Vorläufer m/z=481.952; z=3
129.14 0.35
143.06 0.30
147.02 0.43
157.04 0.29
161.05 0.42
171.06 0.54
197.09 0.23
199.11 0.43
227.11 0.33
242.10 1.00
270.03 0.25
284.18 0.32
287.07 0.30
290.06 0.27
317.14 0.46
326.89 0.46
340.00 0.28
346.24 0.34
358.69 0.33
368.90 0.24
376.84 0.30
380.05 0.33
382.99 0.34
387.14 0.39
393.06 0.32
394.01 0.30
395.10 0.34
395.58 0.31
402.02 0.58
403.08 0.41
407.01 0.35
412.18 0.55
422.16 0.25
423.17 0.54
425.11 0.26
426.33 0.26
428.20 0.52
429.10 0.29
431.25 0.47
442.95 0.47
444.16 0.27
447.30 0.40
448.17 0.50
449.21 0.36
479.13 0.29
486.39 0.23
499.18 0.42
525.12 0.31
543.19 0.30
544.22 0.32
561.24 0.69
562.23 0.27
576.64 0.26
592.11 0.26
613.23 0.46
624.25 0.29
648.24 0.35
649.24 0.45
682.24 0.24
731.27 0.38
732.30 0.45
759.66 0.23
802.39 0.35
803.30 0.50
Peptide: STALGLVAGILATEK
Reliability: 0.99
PTMs: none | Matched intensity: 21% | Protein's organism: Trichodesmium erythraeum
Annotation: {"147.02": "y(1)", "448.17": "y(4)", "561.24": "y(5)", "731.27": "y(7)", "802.39": "y(8)", "402.02": "y(8)^2+", "543.19": "b(6)", "649.24": "b(14)^2+", "624.25": "b(7)-H2O", "161.05": "a(2)", "376.84": "b(9)-H2O^2+ or y(3)", "562.23": "y(5) isotope"}

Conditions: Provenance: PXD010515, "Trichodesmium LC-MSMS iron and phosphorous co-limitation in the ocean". Sample species: Trichodesmium erythraeum IMS101. Enzymatic digestion was performed using trypsin. What were the spectra measured on? Orbitrap Fusion. Fragment masses are of low resolution, good to about 0.5 m/z.